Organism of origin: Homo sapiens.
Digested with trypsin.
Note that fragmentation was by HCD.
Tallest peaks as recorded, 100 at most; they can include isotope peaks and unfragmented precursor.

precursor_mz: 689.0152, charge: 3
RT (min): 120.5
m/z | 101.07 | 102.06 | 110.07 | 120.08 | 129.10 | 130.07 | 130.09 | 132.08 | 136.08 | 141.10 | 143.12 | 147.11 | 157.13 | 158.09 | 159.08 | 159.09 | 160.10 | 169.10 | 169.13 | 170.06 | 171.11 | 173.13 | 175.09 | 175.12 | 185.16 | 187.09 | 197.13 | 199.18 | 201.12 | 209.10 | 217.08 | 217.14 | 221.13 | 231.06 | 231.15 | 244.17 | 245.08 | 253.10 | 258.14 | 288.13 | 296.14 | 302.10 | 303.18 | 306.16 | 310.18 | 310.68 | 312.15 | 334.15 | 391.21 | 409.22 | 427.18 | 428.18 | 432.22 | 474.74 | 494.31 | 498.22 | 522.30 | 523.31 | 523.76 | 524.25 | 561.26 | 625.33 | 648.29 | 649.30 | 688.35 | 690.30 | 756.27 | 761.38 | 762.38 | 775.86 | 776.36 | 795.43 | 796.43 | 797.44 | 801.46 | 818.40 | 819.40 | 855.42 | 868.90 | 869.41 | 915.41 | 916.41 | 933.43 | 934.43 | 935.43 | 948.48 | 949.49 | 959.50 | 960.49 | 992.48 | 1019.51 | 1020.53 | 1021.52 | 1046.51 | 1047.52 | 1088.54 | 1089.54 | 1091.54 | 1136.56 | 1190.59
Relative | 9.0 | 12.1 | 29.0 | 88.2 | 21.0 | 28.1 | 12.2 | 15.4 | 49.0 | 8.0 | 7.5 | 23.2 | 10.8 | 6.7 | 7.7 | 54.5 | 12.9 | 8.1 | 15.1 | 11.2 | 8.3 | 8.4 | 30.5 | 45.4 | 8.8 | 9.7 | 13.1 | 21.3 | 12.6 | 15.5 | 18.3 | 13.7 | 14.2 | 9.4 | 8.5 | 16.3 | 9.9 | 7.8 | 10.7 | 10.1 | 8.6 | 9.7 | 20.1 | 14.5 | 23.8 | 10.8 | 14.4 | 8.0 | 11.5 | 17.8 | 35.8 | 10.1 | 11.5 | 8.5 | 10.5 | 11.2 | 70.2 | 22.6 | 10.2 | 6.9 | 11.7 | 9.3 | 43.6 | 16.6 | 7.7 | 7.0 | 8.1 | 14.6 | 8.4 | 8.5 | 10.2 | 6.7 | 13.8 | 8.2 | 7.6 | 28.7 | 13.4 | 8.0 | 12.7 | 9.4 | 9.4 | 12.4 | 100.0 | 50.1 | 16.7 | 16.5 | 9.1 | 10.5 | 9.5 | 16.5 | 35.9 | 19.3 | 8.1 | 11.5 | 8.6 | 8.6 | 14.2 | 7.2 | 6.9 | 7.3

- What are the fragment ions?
  175.12: y1
303.18: y2
432.22: y3
561.26: y4
648.29: y5
761.38: y6
818.40: y7
933.43: y8
1046.51: y9
523.76: y9++
209.10: b2
296.14: b3
409.22: b4
522.30: b5
310.18: b6++
948.48: b9
474.74: b9++
1019.51: b10
158.09: y1-NH3
915.41: y8-H2O
391.21: b4-H2O
494.31: a5
258.14: int. GLS
302.10: int. DDA
312.15: int. PVD
427.18: int. PVDD
498.22: int. PVDDA
101.07: immonium Q
102.06: immonium E
110.07: immonium H
310.68: b6++ 13C
428.18: int. PVDD 13C
523.31: b5 13C
649.30: y5 13C
762.38: y6 13C
819.40: y7 13C
934.43: y8 13C
935.43: y8 13C2
949.49: b9 13C
1047.52: y9 13C

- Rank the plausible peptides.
  AHSLLPVDDAIN[+0.9840]GLSEEQR, almost certain, 99%

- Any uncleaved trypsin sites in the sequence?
  Missed cleavages: none.

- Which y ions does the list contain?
  y1, y2, y3, y4, y5, y6, y7, y8 and y9.

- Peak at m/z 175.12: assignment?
  For m/z 175.12, the assignment is y1: the last residue (R), charge 1+.

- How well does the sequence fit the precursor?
  m/z calculated: 689.0114. Resulting error: +5.5 ppm.